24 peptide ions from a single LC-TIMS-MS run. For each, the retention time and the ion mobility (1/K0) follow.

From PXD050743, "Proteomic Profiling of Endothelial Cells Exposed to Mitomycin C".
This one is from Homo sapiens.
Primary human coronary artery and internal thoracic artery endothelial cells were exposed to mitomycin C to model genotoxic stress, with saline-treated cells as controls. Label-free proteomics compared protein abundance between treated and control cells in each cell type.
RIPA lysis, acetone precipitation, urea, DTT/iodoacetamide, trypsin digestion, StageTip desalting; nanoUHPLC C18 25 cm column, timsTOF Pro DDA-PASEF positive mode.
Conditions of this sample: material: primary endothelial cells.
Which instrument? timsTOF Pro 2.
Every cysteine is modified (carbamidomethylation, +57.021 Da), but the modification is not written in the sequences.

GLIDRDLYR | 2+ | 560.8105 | 22.2 min | 0.890
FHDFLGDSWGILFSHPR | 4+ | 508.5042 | 57.5 min | 0.823
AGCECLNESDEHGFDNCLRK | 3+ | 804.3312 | 16.7 min | 0.961
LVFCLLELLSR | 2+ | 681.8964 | 63.2 min | 0.981
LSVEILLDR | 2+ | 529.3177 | 46.8 min | 0.876
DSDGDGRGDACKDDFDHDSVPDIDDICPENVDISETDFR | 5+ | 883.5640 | 46.6 min | 1.051
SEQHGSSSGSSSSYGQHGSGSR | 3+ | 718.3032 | 5.0 min | 0.914
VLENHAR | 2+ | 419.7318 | 5.3 min | 0.791
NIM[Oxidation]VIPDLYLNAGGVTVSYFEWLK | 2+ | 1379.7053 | 63.1 min | 1.400
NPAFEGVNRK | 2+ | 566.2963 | 9.9 min | 0.896
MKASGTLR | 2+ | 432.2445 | 6.6 min | 0.808
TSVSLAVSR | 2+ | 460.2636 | 16.4 min | 0.809
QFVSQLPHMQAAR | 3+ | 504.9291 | 25.6 min | 0.845
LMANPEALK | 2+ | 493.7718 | 20.2 min | 0.831
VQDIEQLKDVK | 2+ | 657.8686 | 17.5 min | 1.008
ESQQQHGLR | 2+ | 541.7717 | 5.2 min | 0.857
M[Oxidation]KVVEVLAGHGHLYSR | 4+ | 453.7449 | 18.5 min | 0.788
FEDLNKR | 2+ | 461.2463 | 8.2 min | 0.832
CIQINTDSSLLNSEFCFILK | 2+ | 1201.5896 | 60.9 min | 1.305
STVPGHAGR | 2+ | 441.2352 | 5.6 min | 0.785
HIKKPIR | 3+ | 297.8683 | 4.2 min | 0.649
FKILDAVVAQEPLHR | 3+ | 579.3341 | 40.8 min | 0.896
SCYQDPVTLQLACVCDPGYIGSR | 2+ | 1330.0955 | 49.4 min | 1.322
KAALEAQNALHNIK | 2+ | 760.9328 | 15.8 min | 1.108